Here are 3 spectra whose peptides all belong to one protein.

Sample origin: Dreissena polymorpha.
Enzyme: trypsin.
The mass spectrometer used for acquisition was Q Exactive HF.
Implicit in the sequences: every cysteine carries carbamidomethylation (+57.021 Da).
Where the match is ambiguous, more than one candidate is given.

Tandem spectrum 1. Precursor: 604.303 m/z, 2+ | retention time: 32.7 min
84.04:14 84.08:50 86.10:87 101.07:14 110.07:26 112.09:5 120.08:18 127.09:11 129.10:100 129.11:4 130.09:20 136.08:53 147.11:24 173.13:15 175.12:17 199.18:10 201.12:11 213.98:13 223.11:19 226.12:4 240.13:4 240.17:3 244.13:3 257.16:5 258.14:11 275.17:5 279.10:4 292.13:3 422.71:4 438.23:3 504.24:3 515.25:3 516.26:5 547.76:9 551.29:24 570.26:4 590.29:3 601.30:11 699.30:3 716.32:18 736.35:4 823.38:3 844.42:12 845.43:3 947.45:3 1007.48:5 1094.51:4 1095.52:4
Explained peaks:
147.11  y1 +K
275.17  y2 +Q
438.23  y3 +Y
601.30  y4 +Y
716.32  y5 +D
844.42  y6 +K
422.71  y6++
1007.48  y7 +Y
504.24  y7++
1094.51  y8 +S
547.76  y8++
201.12  b2 +IS
129.10  y1-H2O
130.09  y1-NH3
257.16  y2-H2O
258.14  y2-NH3
699.30  y5-NH3
173.13  a2
244.13  int. KD
279.10  int. DY
292.13  int. YQ
84.04  imm. Q-NH3
84.08  imm. K-NH3
86.10  imm. L/I
101.07  imm. Q
136.08  imm. Y
1095.52  y8 13C
Best hit: ISYKDYYQK, 0.99

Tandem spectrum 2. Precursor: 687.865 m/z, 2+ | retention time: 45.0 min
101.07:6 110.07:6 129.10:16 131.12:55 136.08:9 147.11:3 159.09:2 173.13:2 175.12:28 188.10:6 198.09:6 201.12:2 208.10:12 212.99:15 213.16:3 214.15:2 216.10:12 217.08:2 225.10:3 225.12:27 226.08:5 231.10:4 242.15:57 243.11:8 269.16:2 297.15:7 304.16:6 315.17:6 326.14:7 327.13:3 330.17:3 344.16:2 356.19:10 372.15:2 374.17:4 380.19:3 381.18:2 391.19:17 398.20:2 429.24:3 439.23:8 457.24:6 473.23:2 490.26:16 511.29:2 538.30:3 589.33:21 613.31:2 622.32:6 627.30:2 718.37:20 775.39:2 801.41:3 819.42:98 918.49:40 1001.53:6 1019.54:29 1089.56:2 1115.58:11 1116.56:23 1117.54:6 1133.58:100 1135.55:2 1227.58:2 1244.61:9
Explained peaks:
175.12  y1 +R
304.16  y2 +E
391.19  y3 +S
490.26  y4 +V
589.33  y5 +V
718.37  y6 +E
819.42  y7 +T
918.49  y8 +V
1019.54  y9 +T
1133.58  y10 +N
242.15  b2 +LQ
356.19  b3 +N
457.24  b4 +T
374.17  y3-NH3
473.23  y4-NH3
801.41  y7-H2O
1001.53  y9-H2O
1115.58  y10-H2O
1116.56  y10-NH3
1244.61  y11-NH3
622.32  y11-H2O++
225.12  b2-NH3
439.23  b4-H2O
538.30  b5-H2O
214.15  a2
173.13  int. TV-CO
188.10  int. NT-CO
198.09  int. NT-H2O
201.12  int. TV
216.10  int. NT
217.08  int. SE
231.10  int. TE
243.11  int. QN
297.15  int. NTV-H2O
315.17  int. NTV
326.14  int. QNT-H2O
330.17  int. VTE
344.16  int. QNT
429.24  int. VTEV
101.07  imm. Q
Best hit: LQNTVTEVVSER, 0.99

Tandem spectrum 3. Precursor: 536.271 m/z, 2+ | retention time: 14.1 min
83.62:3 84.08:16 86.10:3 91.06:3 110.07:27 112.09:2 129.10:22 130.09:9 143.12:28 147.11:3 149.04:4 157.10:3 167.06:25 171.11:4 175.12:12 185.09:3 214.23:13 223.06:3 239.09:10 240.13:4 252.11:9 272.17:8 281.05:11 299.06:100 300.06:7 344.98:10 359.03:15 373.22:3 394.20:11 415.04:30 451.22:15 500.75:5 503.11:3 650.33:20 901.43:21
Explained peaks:
175.12  y1 +R
272.17  y2 +P
373.22  y3 +T
650.33  y5 +NY
394.20  y6++ +H
901.43  y8 +GG
451.22  y8++
500.75  y9++ +V
171.11  b2 +AV
143.12  a2
252.11  int. GGH
110.07  imm. H
112.09  imm. R-NH3
Best hit: AVGGHNYTPR, 0.99

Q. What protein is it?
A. Piwi (DPMN_150059, A0A9D4J1P3).

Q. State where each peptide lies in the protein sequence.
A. LQNTVTEVVSER (241-252), ISYKDYYQK (407-415), AVGGHNYTPR (793-802).

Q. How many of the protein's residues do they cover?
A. 3% coverage, from 31 of 929 residues.